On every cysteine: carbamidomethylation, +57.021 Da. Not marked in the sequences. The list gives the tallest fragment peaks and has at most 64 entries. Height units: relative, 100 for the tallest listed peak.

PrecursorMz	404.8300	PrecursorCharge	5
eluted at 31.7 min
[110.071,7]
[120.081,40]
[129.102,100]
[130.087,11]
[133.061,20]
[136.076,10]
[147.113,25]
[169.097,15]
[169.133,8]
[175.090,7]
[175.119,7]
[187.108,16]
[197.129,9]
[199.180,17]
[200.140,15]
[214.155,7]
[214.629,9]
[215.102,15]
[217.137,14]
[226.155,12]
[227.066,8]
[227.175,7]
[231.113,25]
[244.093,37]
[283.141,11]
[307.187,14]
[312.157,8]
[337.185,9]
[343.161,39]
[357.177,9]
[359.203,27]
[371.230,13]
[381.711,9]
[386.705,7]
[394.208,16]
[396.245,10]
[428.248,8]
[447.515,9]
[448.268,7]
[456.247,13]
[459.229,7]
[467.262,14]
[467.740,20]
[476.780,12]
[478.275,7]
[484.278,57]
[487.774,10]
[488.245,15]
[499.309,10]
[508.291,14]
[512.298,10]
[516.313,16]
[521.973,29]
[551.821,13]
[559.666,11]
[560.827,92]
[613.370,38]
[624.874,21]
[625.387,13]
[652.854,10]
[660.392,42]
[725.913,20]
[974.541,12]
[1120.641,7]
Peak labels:
147.11 y1
516.31 y5
613.37 y6
307.19 y6++
371.23 y7++
448.27 y9++
476.78 y10++
512.30 y11++
1120.64 y12
560.83 y12++
624.87 y13++
660.39 y14++
725.91 y15++
484.28 y15+++
521.97 y16+++
559.67 y17+++
215.10 b2
343.16 b3
456.25 b4
129.10 y1-H2O
130.09 y1-NH3
551.82 y12-H2O++
187.11 a2
428.25 a4
169.10 PA internal
199.18 II-CO internal
200.14 AK internal
226.16 KP internal
227.18 II internal
244.09 DQ internal
283.14 PAGG internal
357.18 DQI internal
467.26 PPSGK internal
508.29 PAGGPK internal
Potential peptides:
1. VDQIIMAKPAGGPKPPSGKK at M+1 (prob. 85%)
PTMs: none; Chemical formula: C90H155N25O25S; Theoretical neutral mass: 2018.1347 Da; From protein: T-complex protein 1 subunit theta (CCT8, P50990); Protein's organism: Homo sapiens; Stretches of unproven order: V1-D2, G12-P13, P16-K19

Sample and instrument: This sample is of Homo sapiens origin. Cleavage enzyme: trypsin. For these spectra the fragmentation method was HCD.